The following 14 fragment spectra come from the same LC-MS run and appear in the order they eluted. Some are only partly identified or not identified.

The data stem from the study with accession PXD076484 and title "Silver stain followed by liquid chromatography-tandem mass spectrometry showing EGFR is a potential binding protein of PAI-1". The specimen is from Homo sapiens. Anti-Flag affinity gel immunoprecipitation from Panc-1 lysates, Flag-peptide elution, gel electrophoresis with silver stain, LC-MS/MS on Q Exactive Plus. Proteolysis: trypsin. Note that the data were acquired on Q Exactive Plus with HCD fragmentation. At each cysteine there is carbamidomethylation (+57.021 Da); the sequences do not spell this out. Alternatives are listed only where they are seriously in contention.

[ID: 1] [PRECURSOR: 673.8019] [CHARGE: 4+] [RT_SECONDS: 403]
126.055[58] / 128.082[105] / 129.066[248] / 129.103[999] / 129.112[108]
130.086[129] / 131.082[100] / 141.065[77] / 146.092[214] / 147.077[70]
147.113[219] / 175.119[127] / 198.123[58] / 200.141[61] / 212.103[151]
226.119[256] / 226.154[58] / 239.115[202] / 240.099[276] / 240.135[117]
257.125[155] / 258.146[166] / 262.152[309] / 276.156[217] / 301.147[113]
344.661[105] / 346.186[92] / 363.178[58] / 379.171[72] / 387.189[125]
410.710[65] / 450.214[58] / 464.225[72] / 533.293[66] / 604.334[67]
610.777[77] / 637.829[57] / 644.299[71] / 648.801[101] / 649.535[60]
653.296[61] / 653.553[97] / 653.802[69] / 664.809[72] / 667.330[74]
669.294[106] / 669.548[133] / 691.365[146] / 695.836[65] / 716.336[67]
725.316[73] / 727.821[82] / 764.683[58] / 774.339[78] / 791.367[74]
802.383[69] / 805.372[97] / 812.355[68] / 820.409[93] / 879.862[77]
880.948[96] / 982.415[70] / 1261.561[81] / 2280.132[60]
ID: QQPQHSSSSN(deam)GVKM(ox)ENDESAKEEK isolated at M+1 - 75% or QQPQHSSSSNGVKM(ox)EN(deam)DESAKEEK isolated at M+1 - 15%
Assignments for the first candidate:
129.103	y1-H2O
130.086	y1-NH3
147.113	y1
239.115	b2-H2O
240.099	b2-NH3
257.125	b2
258.146	y2-H2O
276.156	y2
301.147	b5-H2O 2+
344.661	b6-H2O 2+
346.186	y6 2+
363.178	internal PQH
387.189	y3-H2O
410.710	y7 2+
450.214	internal PQHS
464.225	b4-H2O
533.293	y4
604.334	y5
610.777	b12-H2O 2+
669.294	p-NH3 4+
669.548	p-NH3 4+ isotope
691.365	y6
805.372	y14 2+
812.355	y22 3+
820.409	y7
1261.561	y11-CH4SO

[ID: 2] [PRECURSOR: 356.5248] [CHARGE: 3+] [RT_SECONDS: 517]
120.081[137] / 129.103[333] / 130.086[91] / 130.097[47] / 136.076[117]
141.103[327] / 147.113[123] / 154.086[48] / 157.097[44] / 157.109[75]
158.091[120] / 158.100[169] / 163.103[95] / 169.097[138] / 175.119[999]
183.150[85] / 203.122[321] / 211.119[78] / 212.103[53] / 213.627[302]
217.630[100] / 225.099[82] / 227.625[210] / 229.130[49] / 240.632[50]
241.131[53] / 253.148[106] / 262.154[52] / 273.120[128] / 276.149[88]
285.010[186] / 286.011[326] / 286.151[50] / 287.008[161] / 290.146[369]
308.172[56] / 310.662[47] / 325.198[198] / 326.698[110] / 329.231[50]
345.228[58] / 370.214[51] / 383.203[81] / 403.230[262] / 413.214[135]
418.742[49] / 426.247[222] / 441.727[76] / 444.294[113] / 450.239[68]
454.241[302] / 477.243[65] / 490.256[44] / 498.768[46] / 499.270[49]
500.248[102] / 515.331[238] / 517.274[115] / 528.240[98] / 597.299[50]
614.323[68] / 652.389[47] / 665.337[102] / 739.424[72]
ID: (+26)-AAREPNIDR - 90%
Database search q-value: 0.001
Assignments:
141.103	a2
157.109	y1-H2O
158.091	y1-NH3
163.103	b3 2+
169.097	b2
175.119	y1
212.103	internal PN
227.625	b4 2+
273.120	y2-NH3
276.149	b5 2+
286.151	internal RE
290.146	y2
308.172	b3-NH3
325.198	b3
383.203	internal REP
403.230	y3
426.247	a4
441.727	y7-NH3 2+
450.239	y7 2+
454.241	b4
477.243	y8-NH3 2+
500.248	y4-NH3
517.274	y4
597.299	y5-NH3
614.323	y5
665.337	b6

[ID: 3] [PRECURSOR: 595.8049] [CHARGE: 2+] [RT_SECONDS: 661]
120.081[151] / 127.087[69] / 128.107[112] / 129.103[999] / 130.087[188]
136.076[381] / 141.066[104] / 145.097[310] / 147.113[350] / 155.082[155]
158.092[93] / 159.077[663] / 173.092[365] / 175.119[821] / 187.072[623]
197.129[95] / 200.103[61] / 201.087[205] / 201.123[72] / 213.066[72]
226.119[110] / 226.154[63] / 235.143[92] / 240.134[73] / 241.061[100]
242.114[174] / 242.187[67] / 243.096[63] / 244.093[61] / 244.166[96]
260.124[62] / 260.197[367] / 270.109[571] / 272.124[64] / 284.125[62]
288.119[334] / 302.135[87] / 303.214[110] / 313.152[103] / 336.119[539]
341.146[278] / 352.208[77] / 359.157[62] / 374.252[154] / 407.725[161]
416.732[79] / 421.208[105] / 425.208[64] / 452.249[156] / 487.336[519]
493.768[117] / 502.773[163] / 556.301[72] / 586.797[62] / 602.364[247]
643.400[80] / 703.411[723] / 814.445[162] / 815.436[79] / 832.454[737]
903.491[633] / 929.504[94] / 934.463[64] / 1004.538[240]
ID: DATAETDLAKR - 99%
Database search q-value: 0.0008
Assignments:
145.097	internal AT-CO
155.082	internal AT-H2O
158.092	y1-NH3
159.077	a2
173.092	internal AT
175.119	y1
187.072	b2
201.087	internal AE
260.124	a3
270.109	b3-H2O
284.125	internal TAE-H2O
288.119	b3
302.135	internal TAE
303.214	y2
341.146	b4-H2O
352.208	y6 2+
359.157	b4
374.252	y3
407.725	y7-H2O 2+
416.732	y7 2+
452.249	y8 2+
487.336	y4
493.768	y9-H2O 2+
502.773	y9 2+
586.797	p-H2O 2+
602.364	y5
703.411	y6
814.445	y7-H2O
832.454	y7
903.491	y8
1004.538	y9

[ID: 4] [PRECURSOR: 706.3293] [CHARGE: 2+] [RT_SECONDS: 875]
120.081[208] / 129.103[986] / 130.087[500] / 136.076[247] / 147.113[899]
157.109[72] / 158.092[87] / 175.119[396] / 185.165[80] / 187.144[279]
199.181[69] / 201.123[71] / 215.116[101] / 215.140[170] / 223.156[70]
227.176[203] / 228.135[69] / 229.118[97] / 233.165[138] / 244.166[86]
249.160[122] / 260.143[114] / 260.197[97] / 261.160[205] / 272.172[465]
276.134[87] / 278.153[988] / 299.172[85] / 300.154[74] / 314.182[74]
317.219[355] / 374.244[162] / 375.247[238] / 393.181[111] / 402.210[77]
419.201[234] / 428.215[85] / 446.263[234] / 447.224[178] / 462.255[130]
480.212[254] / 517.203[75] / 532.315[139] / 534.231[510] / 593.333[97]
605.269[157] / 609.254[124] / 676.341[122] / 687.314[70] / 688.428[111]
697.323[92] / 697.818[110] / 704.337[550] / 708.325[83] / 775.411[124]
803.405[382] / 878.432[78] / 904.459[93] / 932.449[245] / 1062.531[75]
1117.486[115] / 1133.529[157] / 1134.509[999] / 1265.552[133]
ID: RFDDAVVQ(deam)SDMK - 99%
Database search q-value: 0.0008
Assignments:
120.081	immonium F
129.103	y1-H2O
130.087	y1-NH3
147.113	y1
201.123	internal VQ(deam)-CO
229.118	internal VQ(deam)
260.143	y2-H2O
278.153	y2
393.181	y3
402.210	b7 2+
419.201	b3
480.212	y4
517.203	b4-NH3
534.231	b4
605.269	b5
609.254	y5
676.341	a6
687.314	b6-NH3
697.323	p-H2O 2+
697.818	p-NH3 2+
704.337	b6
708.325	y6
775.411	a7
803.405	b7
878.432	y8
904.459	a8
932.449	b8
1117.486	b10-NH3
1134.509	b10
1265.552	b11

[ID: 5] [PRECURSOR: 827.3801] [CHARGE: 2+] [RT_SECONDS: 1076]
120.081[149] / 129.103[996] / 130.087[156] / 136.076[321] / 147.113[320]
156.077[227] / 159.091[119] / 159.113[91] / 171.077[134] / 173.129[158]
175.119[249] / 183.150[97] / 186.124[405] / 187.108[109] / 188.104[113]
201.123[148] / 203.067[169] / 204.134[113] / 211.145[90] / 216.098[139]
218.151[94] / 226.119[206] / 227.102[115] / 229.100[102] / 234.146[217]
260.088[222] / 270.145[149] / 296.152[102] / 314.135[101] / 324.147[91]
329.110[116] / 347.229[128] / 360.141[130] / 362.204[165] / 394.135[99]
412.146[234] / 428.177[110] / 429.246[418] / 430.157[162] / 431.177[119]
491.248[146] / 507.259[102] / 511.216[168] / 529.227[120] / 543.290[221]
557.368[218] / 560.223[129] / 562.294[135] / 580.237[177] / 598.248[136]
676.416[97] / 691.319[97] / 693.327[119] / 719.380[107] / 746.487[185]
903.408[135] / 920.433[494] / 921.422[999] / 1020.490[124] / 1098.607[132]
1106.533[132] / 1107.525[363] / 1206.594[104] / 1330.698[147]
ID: SDGSTVSVPMMAQ(deam)TNK - 90% or SDGSTVSVPMMAQTN(deam)K - 10%
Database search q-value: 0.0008
Assignments for the first candidate:
129.103	y1-H2O
130.087	y1-NH3
147.113	y1
203.067	b2
260.088	b3
329.110	b4-H2O
360.141	internal PMM
362.204	y3
430.157	b5-H2O
431.177	internal PMMA
491.248	y4
529.227	b6-H2O
560.223	internal PMMAQ(deam)
562.294	y5
693.327	y6
903.408	y8-H2O
921.422	y8
1020.490	y9
1107.525	y10
1206.594	y11

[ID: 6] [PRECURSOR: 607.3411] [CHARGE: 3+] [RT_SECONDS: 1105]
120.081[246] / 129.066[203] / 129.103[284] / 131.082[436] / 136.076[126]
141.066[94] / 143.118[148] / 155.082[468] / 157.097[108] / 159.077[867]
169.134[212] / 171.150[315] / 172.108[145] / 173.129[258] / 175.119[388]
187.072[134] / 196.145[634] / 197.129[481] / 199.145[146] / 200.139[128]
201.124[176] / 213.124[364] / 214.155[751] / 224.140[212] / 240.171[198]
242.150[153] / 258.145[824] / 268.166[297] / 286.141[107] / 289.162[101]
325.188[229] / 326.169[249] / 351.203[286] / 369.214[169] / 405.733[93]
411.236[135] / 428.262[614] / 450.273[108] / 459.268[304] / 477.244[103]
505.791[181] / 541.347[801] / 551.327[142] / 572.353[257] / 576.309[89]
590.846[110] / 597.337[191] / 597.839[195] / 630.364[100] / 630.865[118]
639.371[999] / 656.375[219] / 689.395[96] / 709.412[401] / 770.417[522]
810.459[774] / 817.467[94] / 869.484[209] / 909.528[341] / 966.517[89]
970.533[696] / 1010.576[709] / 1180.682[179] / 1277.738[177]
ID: SAVVGEPGITVTHLAVNR - 99%
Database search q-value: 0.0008
Assignments:
131.082	a2
141.066	b2-H2O
159.077	b2
175.119	y1
258.145	b3
268.166	internal PGI
286.141	internal VGE
289.162	y2
369.214	internal PGIT
405.733	y7 2+
459.268	y4
505.791	y9 2+
572.353	y5
590.846	y11 2+
630.364	y12-H2O 2+
630.865	y12-H2O 2+ isotope
639.371	y12 2+
709.412	y6
810.459	y7
909.528	y8
1010.576	y9
1180.682	y11
1277.738	y12

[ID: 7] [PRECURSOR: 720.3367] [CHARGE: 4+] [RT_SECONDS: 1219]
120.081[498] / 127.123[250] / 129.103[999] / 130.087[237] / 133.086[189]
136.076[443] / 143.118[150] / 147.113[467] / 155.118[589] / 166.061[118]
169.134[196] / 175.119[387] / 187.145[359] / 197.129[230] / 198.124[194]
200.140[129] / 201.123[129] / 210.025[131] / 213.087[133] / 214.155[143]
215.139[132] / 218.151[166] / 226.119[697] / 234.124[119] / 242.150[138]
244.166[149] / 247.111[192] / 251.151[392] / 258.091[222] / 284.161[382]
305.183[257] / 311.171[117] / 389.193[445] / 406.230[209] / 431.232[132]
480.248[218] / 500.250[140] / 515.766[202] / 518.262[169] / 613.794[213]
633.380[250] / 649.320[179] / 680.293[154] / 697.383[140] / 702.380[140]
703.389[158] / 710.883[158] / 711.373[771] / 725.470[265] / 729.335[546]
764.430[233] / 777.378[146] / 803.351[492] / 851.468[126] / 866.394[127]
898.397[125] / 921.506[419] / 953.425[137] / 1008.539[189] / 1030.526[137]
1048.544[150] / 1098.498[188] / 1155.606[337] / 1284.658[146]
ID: LHNFHQLSAPQPCFTFSHPNRDPM - 90%
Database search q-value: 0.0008
Assignments:
120.081	immonium F
247.111	y2
251.151	b2
389.193	b6 2+
480.248	b8-H2O 2+
515.766	b9-H2O 2+
649.320	b5
729.335	y6
777.378	b6
803.351	y13 2+
866.394	y7
953.425	y8
1030.526	b9-H2O

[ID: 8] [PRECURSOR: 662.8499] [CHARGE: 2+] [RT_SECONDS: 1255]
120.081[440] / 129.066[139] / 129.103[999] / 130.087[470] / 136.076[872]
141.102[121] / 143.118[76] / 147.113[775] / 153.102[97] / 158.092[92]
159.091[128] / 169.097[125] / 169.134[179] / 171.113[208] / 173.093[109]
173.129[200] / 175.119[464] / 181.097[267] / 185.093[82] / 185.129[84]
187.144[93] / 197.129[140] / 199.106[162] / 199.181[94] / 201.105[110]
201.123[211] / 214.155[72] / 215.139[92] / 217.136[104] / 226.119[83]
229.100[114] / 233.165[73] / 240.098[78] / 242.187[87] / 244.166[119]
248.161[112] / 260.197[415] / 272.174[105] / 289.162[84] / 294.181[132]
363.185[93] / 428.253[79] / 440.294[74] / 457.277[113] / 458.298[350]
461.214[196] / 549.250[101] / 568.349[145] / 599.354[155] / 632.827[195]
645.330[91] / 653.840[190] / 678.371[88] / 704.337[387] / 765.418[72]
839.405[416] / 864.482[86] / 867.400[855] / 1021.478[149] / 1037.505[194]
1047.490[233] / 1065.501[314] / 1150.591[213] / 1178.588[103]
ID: (ac)-RFDVSGYPTLK - 40% or (ac)-RFDVSGYPTIK - 40% or something else - 20%
Assignments for the first candidate:
120.081	immonium F
129.103	y1-H2O
130.087	y1-NH3
136.076	immonium Y
147.113	y1
171.113	internal PT-CO
181.097	internal PT-H2O
187.144	internal TL-CO
197.129	internal TL-H2O
199.106	internal PT
215.139	internal TL
242.187	y2-H2O
260.197	y2
458.298	y4
461.214	b3
653.840	p-H2O 2+
704.337	b6
765.418	y7
839.405	a7
864.482	y8
867.400	b7
1037.505	a9
1047.490	b9-H2O
1065.501	b9
1150.591	a10
1178.588	b10

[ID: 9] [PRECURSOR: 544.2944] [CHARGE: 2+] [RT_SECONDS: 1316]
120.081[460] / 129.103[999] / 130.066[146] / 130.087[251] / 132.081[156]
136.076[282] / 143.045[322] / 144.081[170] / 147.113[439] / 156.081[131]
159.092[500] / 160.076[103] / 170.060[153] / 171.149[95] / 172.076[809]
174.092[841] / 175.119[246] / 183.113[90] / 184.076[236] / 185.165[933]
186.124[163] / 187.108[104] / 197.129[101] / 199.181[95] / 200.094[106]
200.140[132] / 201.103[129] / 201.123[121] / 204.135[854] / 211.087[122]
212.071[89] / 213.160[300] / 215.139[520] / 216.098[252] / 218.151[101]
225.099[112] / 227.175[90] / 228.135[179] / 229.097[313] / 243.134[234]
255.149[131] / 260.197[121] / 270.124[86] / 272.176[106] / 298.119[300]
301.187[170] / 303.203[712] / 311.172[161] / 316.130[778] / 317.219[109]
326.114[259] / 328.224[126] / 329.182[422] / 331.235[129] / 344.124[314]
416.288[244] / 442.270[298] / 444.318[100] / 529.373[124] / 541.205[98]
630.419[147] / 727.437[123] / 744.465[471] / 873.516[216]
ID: (ac)-DWNTLIVGK - 75% or something else - 25%
Assignments:
129.103	y1-H2O
130.087	y1-NH3
147.113	y1
159.092	immonium W
186.124	y2-H2O
187.108	y2-NH3
204.135	y2
303.203	y3
311.172	internal NTL-H2O
316.130	a2
326.114	b2-H2O
328.224	internal TLI
329.182	internal NTL
344.124	b2
416.288	y4
442.270	internal NTLI
529.373	y5
541.205	b4-H2O
630.419	y6
727.437	y7-NH3
744.465	y7

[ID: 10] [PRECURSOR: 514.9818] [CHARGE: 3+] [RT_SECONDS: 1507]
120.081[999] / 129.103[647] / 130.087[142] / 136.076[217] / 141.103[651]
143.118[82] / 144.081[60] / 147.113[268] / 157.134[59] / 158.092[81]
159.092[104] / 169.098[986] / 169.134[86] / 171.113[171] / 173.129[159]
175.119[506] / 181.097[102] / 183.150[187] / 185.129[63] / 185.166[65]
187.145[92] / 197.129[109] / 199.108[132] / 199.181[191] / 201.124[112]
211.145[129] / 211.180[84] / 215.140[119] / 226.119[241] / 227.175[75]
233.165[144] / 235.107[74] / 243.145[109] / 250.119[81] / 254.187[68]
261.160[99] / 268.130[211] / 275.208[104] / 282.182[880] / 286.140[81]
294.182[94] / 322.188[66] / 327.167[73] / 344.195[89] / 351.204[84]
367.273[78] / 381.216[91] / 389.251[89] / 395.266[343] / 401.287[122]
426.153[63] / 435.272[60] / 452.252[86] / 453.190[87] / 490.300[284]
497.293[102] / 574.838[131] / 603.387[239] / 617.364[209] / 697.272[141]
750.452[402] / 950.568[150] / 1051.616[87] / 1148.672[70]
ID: (+26)-AAILPTSIFLTNKK - 85% or something else - 15%
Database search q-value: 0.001
Assignments:
120.081	immonium F
129.103	y1-H2O
130.087	y1-NH3
141.103	a2
147.113	y1
157.134	internal AI-CO
169.098	b2
171.113	internal PT-CO
173.129	internal SI-CO
181.097	internal PT-H2O
183.150	internal LP-CO
185.129	internal AI
187.145	internal LT-CO
197.129	internal LT-H2O
199.108	internal PT
199.181	internal IL-CO
201.124	internal SI
211.145	internal LP
215.140	internal LT
227.175	internal IL
233.165	internal IF-CO
243.145	internal NK
254.187	a3
261.160	internal IF
268.130	internal PTS-H2O
275.208	y2
282.182	b3
286.140	internal PTS
344.195	internal TNK
367.273	a4
389.251	y3
395.266	b4
490.300	y4
574.838	y10 2+
603.387	y5
750.452	y6
950.568	y8
1051.616	y9
1148.672	y10

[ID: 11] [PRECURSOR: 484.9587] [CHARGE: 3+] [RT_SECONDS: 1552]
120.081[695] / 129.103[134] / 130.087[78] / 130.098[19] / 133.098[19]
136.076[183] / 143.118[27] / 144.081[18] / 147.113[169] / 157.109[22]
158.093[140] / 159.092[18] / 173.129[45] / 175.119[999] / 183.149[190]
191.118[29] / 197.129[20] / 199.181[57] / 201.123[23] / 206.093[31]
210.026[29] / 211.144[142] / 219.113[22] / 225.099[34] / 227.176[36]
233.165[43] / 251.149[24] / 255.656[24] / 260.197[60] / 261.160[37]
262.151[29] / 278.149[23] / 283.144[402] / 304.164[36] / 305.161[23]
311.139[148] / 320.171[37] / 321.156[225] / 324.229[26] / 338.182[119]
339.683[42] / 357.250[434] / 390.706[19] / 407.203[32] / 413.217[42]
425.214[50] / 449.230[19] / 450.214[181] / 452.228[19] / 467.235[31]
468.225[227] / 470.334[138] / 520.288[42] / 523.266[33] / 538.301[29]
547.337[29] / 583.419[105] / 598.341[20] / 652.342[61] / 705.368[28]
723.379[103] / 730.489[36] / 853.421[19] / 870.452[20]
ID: SLHSLNAFLLPIK - 99%
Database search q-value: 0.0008
Assignments:
120.081	immonium F
129.103	y1-H2O
130.087	y1-NH3
147.113	y1
173.129	a2
201.123	b2
260.197	y2
320.171	b3-H2O
324.229	internal LLP
338.182	b3
357.250	y3
407.203	b4-H2O
425.214	b4
452.228	internal HSLN
470.334	y4
520.288	b5-H2O
538.301	b5
583.419	y5
652.342	b6
705.368	b7-H2O
723.379	b7
730.489	y6
853.421	b8-NH3
870.452	b8

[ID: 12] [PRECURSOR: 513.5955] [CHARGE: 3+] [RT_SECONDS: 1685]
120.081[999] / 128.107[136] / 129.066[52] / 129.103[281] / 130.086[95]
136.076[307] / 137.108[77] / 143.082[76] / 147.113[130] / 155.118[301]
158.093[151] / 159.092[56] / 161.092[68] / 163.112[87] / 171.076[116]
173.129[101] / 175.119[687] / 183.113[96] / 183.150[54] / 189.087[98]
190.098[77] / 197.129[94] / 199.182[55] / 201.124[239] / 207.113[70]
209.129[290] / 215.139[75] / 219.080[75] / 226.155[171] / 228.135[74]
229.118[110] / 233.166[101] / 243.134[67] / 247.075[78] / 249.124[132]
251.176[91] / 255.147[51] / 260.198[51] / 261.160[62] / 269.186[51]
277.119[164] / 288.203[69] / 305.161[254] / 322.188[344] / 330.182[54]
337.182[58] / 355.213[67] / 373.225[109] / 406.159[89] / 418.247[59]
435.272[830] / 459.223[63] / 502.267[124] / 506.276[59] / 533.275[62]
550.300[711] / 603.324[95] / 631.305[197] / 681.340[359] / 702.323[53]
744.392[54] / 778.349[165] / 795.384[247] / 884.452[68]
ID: (+26)-AKFEELNMDLFR - 85% or something else - 15%
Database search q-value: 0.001
Assignments:
120.081	immonium F
158.093	y1-NH3
175.119	y1
201.124	internal DL-CO
209.129	b2-NH3
215.139	internal EL-CO
219.080	internal MD-CO
226.155	b2
228.135	internal LN
229.118	internal DL
233.166	internal LF-CO
243.134	internal EL
247.075	internal MD
249.124	internal FE-CO
261.160	internal LF
277.119	internal FE
305.161	y2-NH3
322.188	y2
355.213	b3-H2O
373.225	b3
406.159	internal FEE
418.247	y3-NH3
435.272	y3
502.267	b4
533.275	y4-NH3
550.300	y4
631.305	b5
681.340	y5
744.392	b6
795.384	y6

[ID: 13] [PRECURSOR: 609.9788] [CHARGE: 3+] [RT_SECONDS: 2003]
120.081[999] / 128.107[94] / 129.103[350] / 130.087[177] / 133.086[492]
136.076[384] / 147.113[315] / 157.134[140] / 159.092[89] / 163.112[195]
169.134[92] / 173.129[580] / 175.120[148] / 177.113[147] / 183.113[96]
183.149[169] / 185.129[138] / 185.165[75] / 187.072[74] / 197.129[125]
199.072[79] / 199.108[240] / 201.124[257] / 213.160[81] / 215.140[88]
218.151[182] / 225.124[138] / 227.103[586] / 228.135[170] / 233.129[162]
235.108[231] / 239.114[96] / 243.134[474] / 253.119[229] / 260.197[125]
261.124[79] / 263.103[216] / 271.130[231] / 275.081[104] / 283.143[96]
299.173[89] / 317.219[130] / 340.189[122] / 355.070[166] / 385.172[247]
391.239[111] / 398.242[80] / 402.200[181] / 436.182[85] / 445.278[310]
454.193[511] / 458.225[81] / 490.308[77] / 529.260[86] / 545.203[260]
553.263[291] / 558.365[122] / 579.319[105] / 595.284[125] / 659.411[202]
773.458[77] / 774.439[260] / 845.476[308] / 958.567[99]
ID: (ac)-DLNCVPEIADTLGAVAK - 85% or something else - 15%
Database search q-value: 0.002
Assignments:
129.103	y1-H2O
130.087	y1-NH3
147.113	y1
201.124	y2-NH3
218.151	y2
228.135	internal GAV
243.134	a2
253.119	b2-H2O
271.130	b2
299.173	internal GAVA
317.219	y3
340.189	internal PEI
385.172	b3
445.278	y5
545.203	b4
558.365	y6
659.411	y7
774.439	y8
845.476	y9
958.567	y10

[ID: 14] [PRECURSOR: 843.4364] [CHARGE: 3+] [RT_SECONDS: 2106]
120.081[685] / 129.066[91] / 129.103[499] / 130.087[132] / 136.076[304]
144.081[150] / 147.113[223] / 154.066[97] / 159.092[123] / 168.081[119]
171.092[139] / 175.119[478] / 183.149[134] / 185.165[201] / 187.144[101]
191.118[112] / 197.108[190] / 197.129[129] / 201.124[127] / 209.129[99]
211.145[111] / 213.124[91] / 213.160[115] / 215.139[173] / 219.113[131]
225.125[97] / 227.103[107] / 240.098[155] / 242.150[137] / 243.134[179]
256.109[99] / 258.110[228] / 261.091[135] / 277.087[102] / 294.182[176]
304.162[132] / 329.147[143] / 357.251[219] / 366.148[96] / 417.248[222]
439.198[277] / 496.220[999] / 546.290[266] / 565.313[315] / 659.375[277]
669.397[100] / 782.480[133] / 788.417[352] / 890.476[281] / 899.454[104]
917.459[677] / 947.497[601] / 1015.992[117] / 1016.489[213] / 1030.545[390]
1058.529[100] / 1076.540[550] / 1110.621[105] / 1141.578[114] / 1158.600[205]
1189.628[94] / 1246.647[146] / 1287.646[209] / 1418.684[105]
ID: VLKEQALQEAMEQLEQ(deam)LELER - 99%
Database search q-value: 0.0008
Assignments:
175.119	y1
185.165	a2
209.129	y3 2+
213.160	b2
304.162	y2
329.147	internal EQA
417.248	y3
546.290	y4
659.375	y5
669.397	b6
782.480	b7
788.417	y6
899.454	y7-H2O
917.459	y7
1030.545	y8
1110.621	b10
1141.578	y9-NH3
1158.600	y9
1287.646	y10
1418.684	y11